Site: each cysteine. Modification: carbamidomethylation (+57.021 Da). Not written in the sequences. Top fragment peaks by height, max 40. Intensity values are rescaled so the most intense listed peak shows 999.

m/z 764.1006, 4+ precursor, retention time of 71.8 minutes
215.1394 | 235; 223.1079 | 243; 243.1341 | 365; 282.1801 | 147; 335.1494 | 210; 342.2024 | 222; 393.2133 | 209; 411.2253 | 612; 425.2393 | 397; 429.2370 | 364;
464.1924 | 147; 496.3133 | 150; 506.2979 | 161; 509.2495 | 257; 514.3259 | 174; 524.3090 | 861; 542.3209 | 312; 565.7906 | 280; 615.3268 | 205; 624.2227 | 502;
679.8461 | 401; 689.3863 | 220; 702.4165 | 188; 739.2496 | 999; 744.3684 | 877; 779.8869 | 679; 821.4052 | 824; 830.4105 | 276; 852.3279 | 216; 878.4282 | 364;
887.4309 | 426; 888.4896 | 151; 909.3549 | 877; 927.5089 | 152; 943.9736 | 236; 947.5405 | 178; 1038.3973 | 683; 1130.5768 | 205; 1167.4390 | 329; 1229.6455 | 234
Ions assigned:
m/z 215.1394: internal LE-CO
m/z 243.1341: internal LE
m/z 335.1494: y2
m/z 342.2024: internal IVE
m/z 464.1924: y3
m/z 509.2495: b9^2
m/z 565.7906: b10^2
m/z 615.3268: b11^2
m/z 624.2227: y4
m/z 679.8461: b12^2
m/z 739.2496: y5
m/z 744.3684: b13^2
m/z 779.8869: b14^2
m/z 821.4052: b15-H2O^2
m/z 830.4105: b15^2
m/z 852.3279: y6
m/z 878.4282: b16-H2O^2
m/z 887.4309: b16^2
m/z 909.3549: y7
m/z 943.9736: b17^2
m/z 1038.3973: y8
m/z 1130.5768: b10
m/z 1167.4390: y9
m/z 1229.6455: b11
Best match: (pyro)-QFVHIASHNIVEEATNLEEGLDCECR, probability 99%
PTMs: cyclisation to pyroglutamate on the N-terminus
Formula: C128H197N37O46S2
Calculated monoisotopic mass: 3052.3655 Da
Precursor error: +2.6 ppm
Bonds covered: 16 of 25
From protein: Apolipophorin (PSYICH_LOCUS3168, A0A9P0CET2)
Taxon: Psylliodes chrysocephalus
Measured neutral mass: 3052.373 Da

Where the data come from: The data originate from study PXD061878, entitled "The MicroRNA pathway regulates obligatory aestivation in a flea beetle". Sample source (organism): Psylliodes chrysocephalus. Sample conditions: material: whole body, adult females (pool of 4). Digestion: trypsin. Spectra from Q Exactive, fragmentation method HCD.